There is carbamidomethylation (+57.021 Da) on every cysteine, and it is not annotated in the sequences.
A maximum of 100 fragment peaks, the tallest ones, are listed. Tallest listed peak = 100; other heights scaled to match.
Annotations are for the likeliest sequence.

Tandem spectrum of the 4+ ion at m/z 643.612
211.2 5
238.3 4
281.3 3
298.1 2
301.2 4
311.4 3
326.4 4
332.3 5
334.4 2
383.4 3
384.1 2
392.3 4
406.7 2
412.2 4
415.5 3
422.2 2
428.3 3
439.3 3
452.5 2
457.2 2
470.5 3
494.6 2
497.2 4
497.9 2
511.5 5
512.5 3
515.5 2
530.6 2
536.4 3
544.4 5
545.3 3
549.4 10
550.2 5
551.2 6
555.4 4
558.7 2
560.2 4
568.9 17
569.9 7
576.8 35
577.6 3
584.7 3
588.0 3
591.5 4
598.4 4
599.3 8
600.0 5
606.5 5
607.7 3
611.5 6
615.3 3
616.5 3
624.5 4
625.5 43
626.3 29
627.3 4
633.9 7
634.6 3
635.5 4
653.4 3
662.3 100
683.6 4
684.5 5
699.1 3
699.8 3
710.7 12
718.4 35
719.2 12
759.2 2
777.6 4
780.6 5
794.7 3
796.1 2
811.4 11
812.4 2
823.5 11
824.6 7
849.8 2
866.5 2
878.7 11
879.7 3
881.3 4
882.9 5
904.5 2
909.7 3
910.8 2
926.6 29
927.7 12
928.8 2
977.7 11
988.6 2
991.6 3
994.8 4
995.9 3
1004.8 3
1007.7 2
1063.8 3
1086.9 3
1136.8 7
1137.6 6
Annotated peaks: 332.3 is y3; 576.8 is y10++; 662.3 is y12++; 718.4 is y13++; 823.5 is y15++; 549.4 is y15+++; 811.4 is b7; 926.6 is b8; 1136.8 is b10; 568.9 is b10++; 625.5 is b11++; 710.7 is b13++; 812.4 is b7 isotope; 927.7 is b8 isotope; 1137.6 is b10 isotope
Best hit: NLRLEGQDPLLGLPPRVEIEANK (very high, 99%)
Modifications: none
Chemical formula: C113H191N33O35
Monoisotopic mass: 2570.4180 Da
Intensity explained: 49%
Protein's organism: Mus musculus
Precursor neutral mass: 2570.419 Da

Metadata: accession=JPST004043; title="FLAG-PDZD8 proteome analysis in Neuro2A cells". The sample originates from Mus musculus. Protease: trypsin. For these measurements the instrument was LTQ Orbitrap. Fragment masses are of low resolution, good to about 0.5 m/z.